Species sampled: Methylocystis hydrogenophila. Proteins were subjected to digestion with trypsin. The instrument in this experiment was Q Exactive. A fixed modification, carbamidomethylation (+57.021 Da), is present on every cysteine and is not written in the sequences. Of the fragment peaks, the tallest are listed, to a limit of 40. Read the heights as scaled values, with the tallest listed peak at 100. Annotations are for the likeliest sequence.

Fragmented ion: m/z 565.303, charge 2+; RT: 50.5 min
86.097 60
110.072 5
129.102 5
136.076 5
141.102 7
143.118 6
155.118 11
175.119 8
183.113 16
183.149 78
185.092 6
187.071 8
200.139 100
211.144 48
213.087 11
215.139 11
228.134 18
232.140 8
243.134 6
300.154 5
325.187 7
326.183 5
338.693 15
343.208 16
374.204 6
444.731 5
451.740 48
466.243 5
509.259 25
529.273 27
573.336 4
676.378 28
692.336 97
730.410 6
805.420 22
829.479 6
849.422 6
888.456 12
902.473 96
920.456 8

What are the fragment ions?
175.119 y1 +R, 343.208 y3 +PA, 529.273 y5 +GE, 692.336 y6 +Y, 805.420 y7 +I, 902.473 y8 +P, 451.740 y8++, 228.134 b2 +NL, 325.187 b3 +P, 326.183 y3-NH3, 200.139 a2, 183.149 int. LP-CO, 187.071 int. GE, 211.144 int. LP, 86.097 imm L/I, 136.076 imm Y

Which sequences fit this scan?
NLPIYGEPAR
Est. probability: 99%
Runners-up: none

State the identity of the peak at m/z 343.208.
You are looking at y3 at m/z 343.208, which corresponds to the last 3 residues (PAR), charge 1+.

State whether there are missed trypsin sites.
No site was missed.

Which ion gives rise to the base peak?
The identity of the m/z 200.139 peak is a2: the first 2 residues (NL), charge 1+, minus CO.